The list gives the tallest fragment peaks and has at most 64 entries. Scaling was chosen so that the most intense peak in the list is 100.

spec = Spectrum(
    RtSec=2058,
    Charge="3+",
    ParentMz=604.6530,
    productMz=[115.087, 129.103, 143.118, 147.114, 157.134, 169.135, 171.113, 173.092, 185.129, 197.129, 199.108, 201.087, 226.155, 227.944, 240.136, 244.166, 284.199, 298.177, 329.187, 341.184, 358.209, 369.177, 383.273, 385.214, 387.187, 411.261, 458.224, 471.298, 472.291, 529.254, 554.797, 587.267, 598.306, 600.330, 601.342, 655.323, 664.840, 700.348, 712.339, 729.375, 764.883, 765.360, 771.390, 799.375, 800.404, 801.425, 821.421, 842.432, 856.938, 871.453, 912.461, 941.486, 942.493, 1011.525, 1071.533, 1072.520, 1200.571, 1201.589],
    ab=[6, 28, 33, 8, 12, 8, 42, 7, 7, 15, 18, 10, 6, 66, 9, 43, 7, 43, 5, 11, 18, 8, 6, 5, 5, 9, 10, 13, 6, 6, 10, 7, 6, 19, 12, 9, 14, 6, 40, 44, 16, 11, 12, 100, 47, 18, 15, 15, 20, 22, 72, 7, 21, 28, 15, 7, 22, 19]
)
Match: VAIAEKEEAAAEELNPK
Probability: 99%
Formula: C78H130N20O29; Monoisotopic mass: 1810.9313 Da; Precursor mass error: +3.3 ppm; Matched intensity: 56%; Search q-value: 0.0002; Stretches of unproven order: A4-E5
Fragment assignments:
129.103: y(1)-H2O
143.118: a(2)
147.114: y(1)
157.134: int(AI-CO)
171.113: b(2)
173.092: int(AE-CO)
185.129: int(AI)
201.087: int(AE)
226.155: y(2)-H2O
244.166: y(2)
284.199: b(3)
298.177: b(6)-NH3++
341.184: y(3)-NH3
358.209: y(3)
369.177: int(EKE-H2O)
387.187: int(EKE)
458.224: int(AEKE)
471.298: y(4)
598.306: b(12)-NH3++
600.330: y(5)
664.840: y(12)++
712.339: y(6)-NH3
729.375: y(6)
764.883: y(14)++
800.404: y(7)
821.421: y(15)++
856.938: y(16)++
871.453: y(8)
941.486: b(9)
942.493: y(9)
1071.533: y(10)
1200.571: y(11)

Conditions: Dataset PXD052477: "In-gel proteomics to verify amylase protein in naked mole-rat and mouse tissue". The study covers Mus musculus and Heterocephalus glaber. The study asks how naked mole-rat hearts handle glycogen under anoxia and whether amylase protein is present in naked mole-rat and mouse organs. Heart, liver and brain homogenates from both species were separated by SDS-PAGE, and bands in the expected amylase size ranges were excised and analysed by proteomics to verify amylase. Sample conditions: extract: in-gel tryptic digest. Digestion enzyme: trypsin. The instrument was Orbitrap Exploris 480, and the fragmentation method was HCD.